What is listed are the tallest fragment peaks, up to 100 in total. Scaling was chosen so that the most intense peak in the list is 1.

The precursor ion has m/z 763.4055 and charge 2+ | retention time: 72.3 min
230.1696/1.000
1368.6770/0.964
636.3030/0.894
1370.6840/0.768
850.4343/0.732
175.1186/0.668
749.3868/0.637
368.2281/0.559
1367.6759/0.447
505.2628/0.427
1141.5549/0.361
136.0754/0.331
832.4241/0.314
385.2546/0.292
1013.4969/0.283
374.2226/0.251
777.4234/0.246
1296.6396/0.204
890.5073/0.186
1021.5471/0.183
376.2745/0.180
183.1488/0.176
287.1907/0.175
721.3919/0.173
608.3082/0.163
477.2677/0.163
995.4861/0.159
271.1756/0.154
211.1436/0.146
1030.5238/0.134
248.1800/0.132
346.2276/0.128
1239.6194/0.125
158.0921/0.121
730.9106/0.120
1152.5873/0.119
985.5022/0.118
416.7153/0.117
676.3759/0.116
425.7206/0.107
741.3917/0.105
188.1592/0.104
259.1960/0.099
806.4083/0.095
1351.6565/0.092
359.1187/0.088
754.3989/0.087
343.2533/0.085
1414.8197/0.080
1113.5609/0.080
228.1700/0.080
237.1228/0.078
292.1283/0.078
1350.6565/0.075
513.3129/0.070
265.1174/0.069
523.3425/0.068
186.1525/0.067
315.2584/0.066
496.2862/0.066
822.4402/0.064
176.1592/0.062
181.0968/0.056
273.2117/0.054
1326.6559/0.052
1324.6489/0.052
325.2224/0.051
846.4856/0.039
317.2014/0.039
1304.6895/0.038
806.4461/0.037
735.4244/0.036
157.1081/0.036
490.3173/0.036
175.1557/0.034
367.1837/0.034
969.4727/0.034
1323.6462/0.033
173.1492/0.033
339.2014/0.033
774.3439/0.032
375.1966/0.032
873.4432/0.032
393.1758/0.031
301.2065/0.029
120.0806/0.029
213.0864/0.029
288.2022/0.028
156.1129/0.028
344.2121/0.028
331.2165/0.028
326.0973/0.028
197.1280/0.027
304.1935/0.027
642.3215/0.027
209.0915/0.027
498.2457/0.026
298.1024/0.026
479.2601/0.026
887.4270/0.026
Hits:
  (+229.16)-GSMMITYQPLR | very high
Elemental formula: C64[13C]4H113N16[15N]O18S2
Calculated monoisotopic mass: 1524.7995 Da
Cleavages seen: 10 of 10
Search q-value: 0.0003
From protein: Black, isoform A (Adc, Q24062)
Protein positions: 531-541
Protein's organism: Drosophila melanogaster
Neutral mass: 1524.796 Da
Order not shown by the fragments: none
What each peak is:
175.1186 y1 +R
288.2022 y2 +L
385.2546 y3 +P
513.3129 y4 +Q
676.3759 y5 +Y
777.4234 y6 +T
890.5073 y7 +I
1021.5471 y8 +M
1152.5873 y9 +M
1239.6194 y10 +S
287.1907 b1 +(+229.16)-G
374.2226 b2 +S
505.2628 b3 +M
636.3030 b4 +M
749.3868 b5 +I
850.4343 b6 +T
1013.4969 b7 +Y
1141.5549 b8 +Q
157.1081 y1-H2O
158.0921 y1-NH3
271.1756 y2-NH3
368.2281 y3-NH3
496.2862 y4-NH3
832.4241 b6-H2O
995.4861 b7-H2O
259.1960 a1
346.2276 a2
477.2677 a3
608.3082 a4
721.3919 a5
822.4402 a6
985.5022 a7
1113.5609 a8
754.3989 parent-H2O++
183.1488 int PL-CO
211.1436 int PL
237.1228 int TY-CO
265.1174 int TY
292.1283 int YQ
339.2014 int QPL
393.1758 int TYQ
136.0754 immonium Y
230.1696 cleaved tag

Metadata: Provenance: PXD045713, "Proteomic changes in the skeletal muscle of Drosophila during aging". Sample origin: Drosophila melanogaster. The sample: run type: fraction series; strain: w1118; material: thorax (skeletal muscle), male; mixed conditions: age 1 week and 8 weeks; fraction: 4. Enzymatic digestion was performed using trypsin. Data were collected with HCD fragmentation on Orbitrap Fusion.